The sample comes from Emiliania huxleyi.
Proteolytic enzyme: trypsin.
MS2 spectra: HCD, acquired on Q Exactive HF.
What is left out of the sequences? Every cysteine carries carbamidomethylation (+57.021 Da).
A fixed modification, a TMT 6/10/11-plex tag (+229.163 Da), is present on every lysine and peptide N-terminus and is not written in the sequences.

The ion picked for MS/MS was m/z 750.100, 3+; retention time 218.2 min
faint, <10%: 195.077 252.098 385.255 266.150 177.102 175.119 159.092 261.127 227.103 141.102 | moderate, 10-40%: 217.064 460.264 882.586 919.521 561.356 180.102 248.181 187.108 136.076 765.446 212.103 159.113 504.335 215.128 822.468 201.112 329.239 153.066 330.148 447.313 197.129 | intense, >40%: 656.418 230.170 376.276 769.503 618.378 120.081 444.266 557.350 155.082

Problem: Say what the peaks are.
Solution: 376.28 is y1, 504.34 is y2, 561.36 is y3, 618.38 is y4, 765.45 is y5, 822.47 is y6, 919.52 is y7, 460.26 is y7^2+, 329.24 is b1, 444.27 is b2, 557.35 is b3, 656.42 is b4, 769.50 is b5, 882.59 is b6, 155.08 is int PG, 159.11 is int SV-CO, 187.11 is int SV, 212.10 is int NP, 261.13 is int LM[+15.9949], 120.08 is immonium F, 230.17 is tag ion

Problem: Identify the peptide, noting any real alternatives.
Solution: VDIVLLM[+15.9949]SVNPGFGGQK
ID confidence: almost certain

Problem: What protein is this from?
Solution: Ribulose-phosphate 3-epimerase (RPE2, R1CZ77), residues 162 to 178.

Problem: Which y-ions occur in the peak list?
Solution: y1, y2, y3, y4, y5, y6 and y7.

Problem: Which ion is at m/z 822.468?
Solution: m/z 822.468 is y6: the last 6 residues (GFGGQK), charge 1+.